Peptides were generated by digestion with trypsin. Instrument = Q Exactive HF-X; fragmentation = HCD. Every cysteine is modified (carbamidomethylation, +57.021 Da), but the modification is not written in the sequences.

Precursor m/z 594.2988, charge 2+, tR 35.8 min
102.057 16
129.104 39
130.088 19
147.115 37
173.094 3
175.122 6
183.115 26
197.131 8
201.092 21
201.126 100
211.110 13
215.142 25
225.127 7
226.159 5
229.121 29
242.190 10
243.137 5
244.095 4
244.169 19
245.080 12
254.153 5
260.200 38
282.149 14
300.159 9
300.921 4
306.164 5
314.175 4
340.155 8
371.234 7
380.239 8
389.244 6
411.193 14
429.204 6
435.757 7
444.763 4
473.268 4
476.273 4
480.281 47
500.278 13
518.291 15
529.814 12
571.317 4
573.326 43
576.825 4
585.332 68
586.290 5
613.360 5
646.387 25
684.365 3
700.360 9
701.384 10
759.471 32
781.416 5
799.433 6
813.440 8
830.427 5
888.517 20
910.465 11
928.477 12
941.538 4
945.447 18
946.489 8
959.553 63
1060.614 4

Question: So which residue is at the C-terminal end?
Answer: Arginine, symbol R.

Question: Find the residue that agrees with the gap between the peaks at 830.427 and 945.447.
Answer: Difference 115.020, in line with aspartate (D) (residue mass 115.027).

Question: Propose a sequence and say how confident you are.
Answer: EIDEQPAVMR
Confidence in the match: very high

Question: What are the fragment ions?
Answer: 175.122 y1; 306.164 y2; 476.273 y4; 573.326 y5; 701.384 y6; 830.427 y7; 945.447 y8; 243.137 b2; 684.365 y6-17; 225.127 b2-18; 340.155 b3-18; 102.057 a1; 215.142 a2

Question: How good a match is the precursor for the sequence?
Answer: Calc. m/z 594.2899, error +15.0 ppm.